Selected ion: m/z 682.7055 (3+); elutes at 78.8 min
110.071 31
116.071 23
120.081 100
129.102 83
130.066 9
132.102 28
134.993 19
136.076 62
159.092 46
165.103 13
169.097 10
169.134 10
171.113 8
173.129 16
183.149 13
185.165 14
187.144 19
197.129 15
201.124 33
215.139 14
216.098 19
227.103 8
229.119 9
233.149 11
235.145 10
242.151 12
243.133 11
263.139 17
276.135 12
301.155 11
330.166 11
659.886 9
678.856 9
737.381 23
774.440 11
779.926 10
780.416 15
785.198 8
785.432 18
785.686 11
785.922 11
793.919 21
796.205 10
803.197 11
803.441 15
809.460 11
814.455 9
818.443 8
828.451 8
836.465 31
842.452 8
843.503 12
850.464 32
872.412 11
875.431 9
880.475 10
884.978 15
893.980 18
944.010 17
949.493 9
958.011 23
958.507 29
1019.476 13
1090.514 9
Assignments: 132.102 y1, 136.076 immonium Y, 201.124 a2, 229.119 b2, 242.151 y2-H2O, 243.133 y2-NH3, 330.166 a3, 737.381 b12^2, 793.919 b13^2, 836.465 y14-NH3^2, 843.503 y7, 850.464 b14^2, 875.431 b7, 884.978 b15-H2O^2, 893.980 b15^2, 949.493 b16-NH3^2, 958.011 b16^2, 958.507 b16^2 13C, 1090.514 b9
Sequence: DIERPTYTNLNRLISQI
Assignment confidence: confident, 99%
Calculated monoisotopic mass: 2045.0906 Da
Precursor mass error: +2.0 ppm
Matched intensity: 34%
Bond coverage: 9 of 16
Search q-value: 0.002
Order not fixed by the main ion series: D1-I2, E3-Y7, T8-N9, N11-R12

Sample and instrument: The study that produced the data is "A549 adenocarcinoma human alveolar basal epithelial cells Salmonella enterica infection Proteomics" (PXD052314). Species in the dataset: Escherichia coli and Homo sapiens. A549 cells infected with Salmonella enterica; MAPP proteasome-peptide isolation, proteasome pull-down and whole-cell extract; trypsin digestion for shotgun; label-free LC-MS/MS on Orbitrap Exploris 480. Recorded for this sample: strain: A549; material: cells. Digestion: none; peptides measured without protease treatment. Fragment spectra were generated by HCD and measured on Orbitrap Exploris 480.